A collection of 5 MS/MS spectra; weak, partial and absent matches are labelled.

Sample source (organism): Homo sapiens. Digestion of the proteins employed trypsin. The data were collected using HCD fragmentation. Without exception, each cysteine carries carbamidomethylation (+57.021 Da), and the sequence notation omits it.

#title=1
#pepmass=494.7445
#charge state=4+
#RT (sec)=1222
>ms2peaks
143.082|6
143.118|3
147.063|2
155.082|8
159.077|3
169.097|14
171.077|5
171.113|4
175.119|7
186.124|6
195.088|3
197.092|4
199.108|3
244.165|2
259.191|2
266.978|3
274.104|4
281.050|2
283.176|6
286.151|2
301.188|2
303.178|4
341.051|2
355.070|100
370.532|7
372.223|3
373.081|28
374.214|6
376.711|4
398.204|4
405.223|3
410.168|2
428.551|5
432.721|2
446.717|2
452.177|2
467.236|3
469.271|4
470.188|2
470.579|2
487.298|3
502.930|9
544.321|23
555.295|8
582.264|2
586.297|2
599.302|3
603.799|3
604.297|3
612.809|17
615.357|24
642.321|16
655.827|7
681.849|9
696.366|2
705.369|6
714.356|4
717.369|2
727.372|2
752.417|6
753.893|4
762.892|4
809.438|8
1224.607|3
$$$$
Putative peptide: [Carbamyl]-GPTGDPGKNGDKGHAGLAGAR
Confidence: 90%
Other contenders: -
Precursor mass error: -6.6 ppm
Explained intensity: 29%
From protein: Collagen alpha-2(I) chain (COL1A2, P08123)
Species: Homo sapiens
Observed mass: 1974.949 Da
Annotation:
y7	615.357
y6	544.321
y12 2+	555.295
y9	809.438
y12 3+	370.532
y1	175.119
internal PGK	283.176
y4	374.214
y8	752.417
y8 2+	376.711
y10 2+	469.271
y3	303.178
internal TGD	274.104
internal DPGK	398.204
y5	487.298
y9 2+	405.223
y13-NH3 2+ 13C	604.297
y13-NH3 2+	603.799
y3-NH3	286.151
y15-NH3 2+	696.366

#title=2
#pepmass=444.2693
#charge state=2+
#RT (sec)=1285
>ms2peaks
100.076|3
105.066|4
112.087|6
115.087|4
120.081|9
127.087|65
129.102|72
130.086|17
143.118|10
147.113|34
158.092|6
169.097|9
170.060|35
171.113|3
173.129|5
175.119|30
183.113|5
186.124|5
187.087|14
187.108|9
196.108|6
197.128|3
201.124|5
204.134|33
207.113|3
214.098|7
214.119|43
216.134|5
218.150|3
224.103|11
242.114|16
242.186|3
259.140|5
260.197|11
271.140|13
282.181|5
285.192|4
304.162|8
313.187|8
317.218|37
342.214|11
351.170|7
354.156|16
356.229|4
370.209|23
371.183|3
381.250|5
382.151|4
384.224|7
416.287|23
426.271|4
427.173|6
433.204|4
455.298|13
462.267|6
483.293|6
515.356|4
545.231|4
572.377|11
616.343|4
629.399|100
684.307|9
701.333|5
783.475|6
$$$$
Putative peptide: [Carbamyl]-SKGGVVGIK
Confidence: 98%
Other contenders: -
Precursor mass error: +0.5 ppm
Explained intensity: 46%
From protein: Fructose-bisphosphate aldolase A (ALDOA, P04075)
Species: Homo sapiens
Observed mass: 886.524 Da
Annotation:
y7	629.399
y1-H2O	129.102
internal GGV	214.119
y3	317.218
y1	147.113
y4	416.287
y1-NH3	130.086
b2-NH3	242.114
y6	572.377
internal KGGV	342.214
y2	260.197
internal GGVV	313.187
b2	259.140
y5	515.356
y2-H2O	242.186

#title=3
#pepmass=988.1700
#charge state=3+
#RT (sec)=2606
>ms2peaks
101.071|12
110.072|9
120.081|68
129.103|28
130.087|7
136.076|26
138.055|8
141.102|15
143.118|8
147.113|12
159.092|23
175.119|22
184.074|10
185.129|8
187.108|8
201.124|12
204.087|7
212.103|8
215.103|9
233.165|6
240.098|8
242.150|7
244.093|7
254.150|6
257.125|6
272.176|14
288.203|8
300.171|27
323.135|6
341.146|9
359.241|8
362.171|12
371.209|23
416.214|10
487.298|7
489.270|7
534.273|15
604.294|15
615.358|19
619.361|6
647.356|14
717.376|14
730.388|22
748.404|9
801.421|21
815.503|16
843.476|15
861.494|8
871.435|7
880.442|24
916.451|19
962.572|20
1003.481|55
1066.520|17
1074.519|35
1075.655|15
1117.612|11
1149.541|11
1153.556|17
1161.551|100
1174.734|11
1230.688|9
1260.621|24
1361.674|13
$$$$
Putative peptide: LWAYLTIQQLLEQTVSASDADQQALR at M+1
Confidence: 55%
Other contenders: LWAYLTIQQLLEQ[Deamidated]TVSASDADQQALR, 35%
From protein: Inter-alpha-trypsin inhibitor heavy chain H4 (ITIH4, Q14624)
Species: Homo sapiens
Observed mass: 2961.488 Da (M+1 peak)
Annotation under the best match:
y11	1161.551
y9	1003.481
y10	1074.519
b2	300.171
immonium Y	136.076
y12	1260.621
b3	371.209
immonium W	159.092
y6	730.388
y1	175.119
y7	801.421
y8	916.451
y5	615.358
b4	534.273
b7-H2O	843.476
a2	272.176
b5	647.356
y13	1361.674
internal TV	201.124
immonium Q	101.071
b9	1117.612
internal QTVS	416.214
b10	1230.688
b6	748.404
y2	288.203
internal VS	187.108
b7	861.494
y3	359.241
internal AL	185.129
internal IQ	242.150
internal DQ	244.093
y4	487.298
a5	619.361
internal QQ	257.125

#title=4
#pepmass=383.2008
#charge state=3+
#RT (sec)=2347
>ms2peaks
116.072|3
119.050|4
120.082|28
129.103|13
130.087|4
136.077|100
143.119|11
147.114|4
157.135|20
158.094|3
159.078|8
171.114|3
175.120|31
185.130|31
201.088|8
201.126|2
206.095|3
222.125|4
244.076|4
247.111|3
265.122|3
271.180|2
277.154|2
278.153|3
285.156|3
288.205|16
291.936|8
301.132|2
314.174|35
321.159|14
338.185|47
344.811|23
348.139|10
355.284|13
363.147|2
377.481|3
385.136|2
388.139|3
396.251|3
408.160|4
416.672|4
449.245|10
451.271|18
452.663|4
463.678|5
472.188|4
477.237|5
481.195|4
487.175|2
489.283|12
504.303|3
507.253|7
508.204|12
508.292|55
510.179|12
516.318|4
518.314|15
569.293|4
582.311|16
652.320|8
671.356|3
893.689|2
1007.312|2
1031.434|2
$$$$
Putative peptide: LAEYYGLYR
Confidence: 99%
Other contenders: -
Precursor mass error: +8.4 ppm
Explained intensity: 56%
From protein: Large ribosomal subunit protein mL38 (MRPL38, Q96DV4)
Species: Homo sapiens
Observed mass: 1146.581 Da
Annotation:
immonium Y	136.077
y4	508.292
y2	338.185
b3	314.174
y1	175.120
b2	185.130
a2	157.135
y3	451.271
y2-NH3	321.159
internal GL-CO	143.119
a4	449.245
internal AE	201.088
b4	477.237
y1-NH3	158.094
internal GL	171.114
y5	671.356

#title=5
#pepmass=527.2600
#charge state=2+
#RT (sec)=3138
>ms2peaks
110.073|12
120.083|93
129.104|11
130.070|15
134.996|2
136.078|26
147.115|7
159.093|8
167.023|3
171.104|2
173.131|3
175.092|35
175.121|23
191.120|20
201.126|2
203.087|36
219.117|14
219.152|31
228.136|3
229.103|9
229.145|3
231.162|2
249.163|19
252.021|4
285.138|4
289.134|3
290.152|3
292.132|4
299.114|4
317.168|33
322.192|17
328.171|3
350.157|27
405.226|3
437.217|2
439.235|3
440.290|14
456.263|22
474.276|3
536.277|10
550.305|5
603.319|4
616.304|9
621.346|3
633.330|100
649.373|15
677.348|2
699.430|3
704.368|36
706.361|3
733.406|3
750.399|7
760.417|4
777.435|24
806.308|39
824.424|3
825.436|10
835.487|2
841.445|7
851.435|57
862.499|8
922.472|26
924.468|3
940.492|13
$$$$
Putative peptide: MAFAPMVMR
Confidence: 99%
Other contenders: -
Precursor mass error: +8.1 ppm
Explained intensity: 58%
From protein: Beta-1,4-N-acetylgalactosaminyltransferase 3 (B4GALNT3, Q6L9W6)
Species: Homo sapiens
Observed mass: 1052.505 Da
Annotation:
y5	633.330
immonium F	120.083
y7	851.435
y6	704.368
b2	203.087
a2	175.092
y5 2+	317.168
b3	350.157
y8	922.472
y1	175.121
internal AF-CO	191.120
internal AF	219.117
y4	536.277
internal PM	229.103
y5-NH3	616.304
internal AFA	290.152
internal PMV	328.171
y2-NH3	289.134